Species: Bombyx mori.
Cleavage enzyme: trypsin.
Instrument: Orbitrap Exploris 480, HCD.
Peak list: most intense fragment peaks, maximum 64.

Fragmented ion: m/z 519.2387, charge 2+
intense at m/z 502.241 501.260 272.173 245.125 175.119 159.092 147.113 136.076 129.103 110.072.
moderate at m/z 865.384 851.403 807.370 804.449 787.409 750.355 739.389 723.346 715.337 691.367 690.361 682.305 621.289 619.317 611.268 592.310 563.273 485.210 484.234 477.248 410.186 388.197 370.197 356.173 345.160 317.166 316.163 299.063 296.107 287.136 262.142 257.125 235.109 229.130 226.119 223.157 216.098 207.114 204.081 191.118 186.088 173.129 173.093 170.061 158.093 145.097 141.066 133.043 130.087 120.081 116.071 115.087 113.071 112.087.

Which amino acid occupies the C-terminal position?
Lysine, written K.

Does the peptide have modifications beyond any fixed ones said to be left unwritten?
No, there is none to report.

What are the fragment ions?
{"147.113": "y(1)", "262.142": "y(2)", "611.268": "y(5)", "682.305": "y(6)", "410.186": "y(7)^2", "356.173": "b(3)", "484.234": "b(5)", "129.103": "y(1)-18", "130.087": "y(1)-17", "191.118": "a(2)", "110.072": "H immonium", "120.081": "F immonium", "136.076": "Y immonium"}

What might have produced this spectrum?
AFHAGEYDK
ID confidence: 99%
Alternative assignments: none found

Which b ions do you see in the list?
b3 and b5.